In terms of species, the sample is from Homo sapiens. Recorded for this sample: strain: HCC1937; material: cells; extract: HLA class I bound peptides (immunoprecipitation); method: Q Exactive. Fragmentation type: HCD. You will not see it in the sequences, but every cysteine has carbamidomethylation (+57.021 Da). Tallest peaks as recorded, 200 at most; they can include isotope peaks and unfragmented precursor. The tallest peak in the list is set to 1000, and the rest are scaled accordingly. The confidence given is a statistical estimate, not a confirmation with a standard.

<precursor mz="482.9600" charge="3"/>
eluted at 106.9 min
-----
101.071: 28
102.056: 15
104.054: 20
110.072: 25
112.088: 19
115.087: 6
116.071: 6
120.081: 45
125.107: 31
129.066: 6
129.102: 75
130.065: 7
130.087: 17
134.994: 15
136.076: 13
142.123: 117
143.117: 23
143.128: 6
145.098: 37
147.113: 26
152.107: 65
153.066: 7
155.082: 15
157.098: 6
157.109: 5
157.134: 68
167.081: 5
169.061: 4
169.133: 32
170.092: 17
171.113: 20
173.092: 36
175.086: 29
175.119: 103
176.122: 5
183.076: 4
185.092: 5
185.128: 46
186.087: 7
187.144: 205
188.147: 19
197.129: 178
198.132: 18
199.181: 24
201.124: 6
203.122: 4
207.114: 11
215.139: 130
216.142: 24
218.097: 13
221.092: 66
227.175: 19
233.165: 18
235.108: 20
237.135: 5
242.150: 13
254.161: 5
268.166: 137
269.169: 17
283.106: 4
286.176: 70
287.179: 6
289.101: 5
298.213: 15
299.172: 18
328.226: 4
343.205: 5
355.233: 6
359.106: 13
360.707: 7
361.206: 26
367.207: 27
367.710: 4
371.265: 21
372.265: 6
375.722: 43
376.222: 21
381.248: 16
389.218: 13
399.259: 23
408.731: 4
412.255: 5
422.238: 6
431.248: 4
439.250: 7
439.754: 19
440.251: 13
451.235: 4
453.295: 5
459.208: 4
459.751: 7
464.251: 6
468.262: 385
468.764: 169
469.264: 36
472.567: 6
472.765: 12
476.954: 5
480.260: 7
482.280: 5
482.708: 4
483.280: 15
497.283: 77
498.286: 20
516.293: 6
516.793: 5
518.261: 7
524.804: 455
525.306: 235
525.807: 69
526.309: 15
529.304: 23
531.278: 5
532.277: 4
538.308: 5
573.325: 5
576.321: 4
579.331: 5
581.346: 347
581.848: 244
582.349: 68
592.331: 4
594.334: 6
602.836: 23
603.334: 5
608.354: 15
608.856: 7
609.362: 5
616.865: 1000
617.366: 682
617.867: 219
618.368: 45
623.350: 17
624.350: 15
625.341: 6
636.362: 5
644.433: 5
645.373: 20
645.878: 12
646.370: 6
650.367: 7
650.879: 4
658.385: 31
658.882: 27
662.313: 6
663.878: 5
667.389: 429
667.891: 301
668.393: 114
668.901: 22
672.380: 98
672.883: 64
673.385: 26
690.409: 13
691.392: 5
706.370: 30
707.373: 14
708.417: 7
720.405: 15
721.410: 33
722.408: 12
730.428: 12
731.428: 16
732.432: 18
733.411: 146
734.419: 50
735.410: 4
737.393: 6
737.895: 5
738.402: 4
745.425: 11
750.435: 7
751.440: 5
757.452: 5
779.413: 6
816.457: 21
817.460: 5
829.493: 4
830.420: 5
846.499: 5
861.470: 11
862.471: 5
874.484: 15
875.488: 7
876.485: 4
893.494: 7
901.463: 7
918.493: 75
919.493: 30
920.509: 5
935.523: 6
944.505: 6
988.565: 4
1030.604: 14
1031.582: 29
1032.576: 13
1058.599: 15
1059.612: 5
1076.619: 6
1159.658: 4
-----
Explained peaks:
mz,ion
616.865,y(12)++
617.366,y(12)++ isotope
524.804,y(10)++
667.389,y(13)++
468.262,y(9)++
581.346,y(11)++
667.891,y(13)++ isotope
581.848,y(11)++ isotope
525.306,y(10)++ isotope
617.867,y(12)++ 2nd isotope
187.144,a(2)
197.129,b(2)-H2O
468.764,y(9)++ isotope
733.411,y(7)-NH3
268.166,b(3)-H2O
215.139,b(2)
668.393,y(13)++ 2nd isotope
175.119,y(1)
497.283,y(5)
918.493,y(9)-NH3
286.176,b(3)
525.807,y(10)++ 2nd isotope
582.349,y(11)++ 2nd isotope
157.134,AL-CO internal
734.419,y(7)-NH3 isotope
185.128,AL internal
618.368,y(12)++ 3rd isotope
375.722,y(7)++
145.098,TA-CO internal
469.264,y(9)++ 2nd isotope
173.092,TA internal
658.385,y(13)-H2O++
919.493,y(9)-NH3 isotope
1031.582,y(10)-NH3
101.071,Q immonium
367.207,y(7)-NH3++
658.882,y(13)-H2O++ isotope
199.181,LL-CO internal
216.142,b(2) isotope
143.117,LG-CO internal
399.259,b(4)
668.901,y(13)++ 3rd isotope
376.222,y(7)++ isotope
371.265,a(4)
498.286,y(5) isotope
171.113,LG internal
439.754,y(8)++
112.088,R-NH3 immonium
188.147,a(2) isotope
227.175,LL internal
299.172,LGQ internal
198.132,b(2)-H2O isotope
269.169,b(3)-H2O isotope
381.248,b(4)-H2O
526.309,y(10)++ 3rd isotope
298.213,ALL internal
608.354,y(12)-NH3++
155.082,PG internal
1030.604,b(10)-NH3
1032.576,y(10)-NH3 isotope
861.470,y(8)-NH3
750.435,y(7)
608.856,y(12)-NH3++ isotope
186.087,GQ internal
459.751,y(9)-NH3++
480.260,y(5)-NH3
516.293,y(10)-NH3++
935.523,y(9)
355.233,ALLG internal
287.179,b(3) isotope
372.265,a(4) isotope
636.362,y(6)-NH3
254.161,PR internal
343.205,y(3)
516.793,y(10)-NH3++ isotope
176.122,y(1) isotope
412.255,LLGQ internal
609.362,y(12)-NH3++ 2nd isotope
751.440,y(7) isotope
157.109,y(1)-H2O
476.954,precursor-H2O+++
862.471,y(8)-NH3 isotope
367.710,y(7)-NH3++ isotope
Best hit: LTALLGQPRPGPAR
Est. probability: 0.90
Mass error: +7.9 ppm; Intensity explained: 81%